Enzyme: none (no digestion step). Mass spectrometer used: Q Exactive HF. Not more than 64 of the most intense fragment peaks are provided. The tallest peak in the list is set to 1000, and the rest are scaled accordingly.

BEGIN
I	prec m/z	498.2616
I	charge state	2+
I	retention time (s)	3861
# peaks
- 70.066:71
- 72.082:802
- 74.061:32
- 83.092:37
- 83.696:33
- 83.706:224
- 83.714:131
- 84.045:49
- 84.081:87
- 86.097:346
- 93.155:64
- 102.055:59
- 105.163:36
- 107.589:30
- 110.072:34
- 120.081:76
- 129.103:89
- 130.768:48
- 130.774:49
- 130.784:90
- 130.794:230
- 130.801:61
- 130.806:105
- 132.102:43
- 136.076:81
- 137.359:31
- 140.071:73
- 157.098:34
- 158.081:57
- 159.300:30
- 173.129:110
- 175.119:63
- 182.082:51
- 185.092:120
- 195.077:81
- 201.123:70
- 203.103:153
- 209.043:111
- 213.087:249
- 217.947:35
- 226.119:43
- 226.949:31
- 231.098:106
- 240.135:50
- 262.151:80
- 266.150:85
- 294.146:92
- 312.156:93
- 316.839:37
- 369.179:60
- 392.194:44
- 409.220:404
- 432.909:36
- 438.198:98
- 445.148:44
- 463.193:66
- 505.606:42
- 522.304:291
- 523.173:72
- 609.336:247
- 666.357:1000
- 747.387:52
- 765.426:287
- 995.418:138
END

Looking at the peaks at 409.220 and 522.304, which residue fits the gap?
That is a gap of 113.084, so it matches leucine or isoleucine (L/I) (residue mass 113.084).

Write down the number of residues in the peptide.
Residue count: 9.

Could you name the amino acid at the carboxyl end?
It is arginine (R).

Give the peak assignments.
{"y1": 175.12, "y2": 262.15, "y3": 409.22, "y4": 522.30, "y5": 609.34, "y6": 666.36, "y7": 765.43, "b2": 231.10, "y3-NH3": 392.19, "b2-H2O": 213.09, "b3-H2O": 312.16, "b4-H2O": 369.18, "a1": 102.06, "a2": 203.10, "internal VG-CO": 129.10, "internal VG": 157.10, "internal TV-CO": 173.13, "internal TV": 201.12, "V immonium": 72.08, "T immonium": 74.06, "E-H2O immonium": 84.05, "L/I immonium": 86.10, "F immonium": 120.08}

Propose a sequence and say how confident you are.
ETVGSIFSR, probability 99%